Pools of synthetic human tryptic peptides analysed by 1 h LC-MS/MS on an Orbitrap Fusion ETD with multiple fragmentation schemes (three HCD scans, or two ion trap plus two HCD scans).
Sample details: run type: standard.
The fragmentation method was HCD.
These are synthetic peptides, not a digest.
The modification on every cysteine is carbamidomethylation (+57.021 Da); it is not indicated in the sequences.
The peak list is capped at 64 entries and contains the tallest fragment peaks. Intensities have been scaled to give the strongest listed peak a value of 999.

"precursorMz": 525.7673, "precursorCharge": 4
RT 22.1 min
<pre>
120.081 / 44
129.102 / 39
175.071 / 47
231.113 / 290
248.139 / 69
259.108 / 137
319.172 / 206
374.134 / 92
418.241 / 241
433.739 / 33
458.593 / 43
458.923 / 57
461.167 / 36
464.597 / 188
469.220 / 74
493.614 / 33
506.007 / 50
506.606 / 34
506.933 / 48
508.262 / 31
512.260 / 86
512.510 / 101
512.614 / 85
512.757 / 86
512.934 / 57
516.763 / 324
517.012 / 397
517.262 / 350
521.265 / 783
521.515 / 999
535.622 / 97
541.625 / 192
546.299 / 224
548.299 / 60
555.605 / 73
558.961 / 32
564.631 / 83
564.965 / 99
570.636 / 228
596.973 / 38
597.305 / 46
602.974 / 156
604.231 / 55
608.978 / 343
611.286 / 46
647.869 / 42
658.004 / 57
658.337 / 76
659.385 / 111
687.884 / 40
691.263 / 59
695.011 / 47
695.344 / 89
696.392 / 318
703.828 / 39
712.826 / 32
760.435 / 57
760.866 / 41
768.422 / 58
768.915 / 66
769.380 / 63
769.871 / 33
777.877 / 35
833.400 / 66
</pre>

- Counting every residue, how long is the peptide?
  Its length is 20 residues.

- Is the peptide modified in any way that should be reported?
  No modifications to list.

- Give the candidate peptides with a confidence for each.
  QFDSSGSPAKPHTTLQVSGR (prob. 0.99)

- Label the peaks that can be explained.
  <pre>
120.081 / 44 immonium F
129.102 / 39 unknown
175.071 / 47 internal-SS
231.113 / 290 unknown
248.139 / 69 a2
259.108 / 137 b2-17
319.172 / 206 y3
374.134 / 92 b3-17
418.241 / 241 y4
433.739 / 33 unknown
458.593 / 43 unknown
458.923 / 57 unknown
461.167 / 36 b4-17
464.597 / 188 y13^3+
469.220 / 74 unknown
493.614 / 33 unknown
506.007 / 50 unknown
506.606 / 34 unknown
506.933 / 48 unknown
508.262 / 31 unknown
512.260 / 86 unknown
512.510 / 101 unknown
512.614 / 85 y15^3+
512.757 / 86 unknown
512.934 / 57 unknown
516.763 / 324 unknown
517.012 / 397 unknown
517.262 / 350 unknown
521.265 / 783 prec-18^4+
521.515 / 999 prec-17^4+
535.622 / 97 unknown
541.625 / 192 y16^3+
546.299 / 224 y5
548.299 / 60 y10^2+
555.605 / 73 unknown
558.961 / 32 unknown
564.631 / 83 unknown
564.965 / 99 unknown
570.636 / 228 y17^3+
596.973 / 38 unknown
597.305 / 46 unknown
602.974 / 156 unknown
604.231 / 55 b6-18
608.978 / 343 y18^3+
611.286 / 46 b12-18^2+
647.869 / 42 y12^2+
658.004 / 57 y19^3+
658.337 / 76 y19^3+ 13C
659.385 / 111 y6
687.884 / 40 y13-17^2+
691.263 / 59 b7-18
695.011 / 47 unknown
695.344 / 89 unknown
696.392 / 318 y13^2+
703.828 / 39 unknown
712.826 / 32 b14-17^2+
760.435 / 57 y7
760.866 / 41 unknown
768.422 / 58 y15^2+
768.915 / 66 unknown
769.380 / 63 unknown
769.871 / 33 unknown
777.877 / 35 b15^2+
833.400 / 66 b16-17^2+
</pre>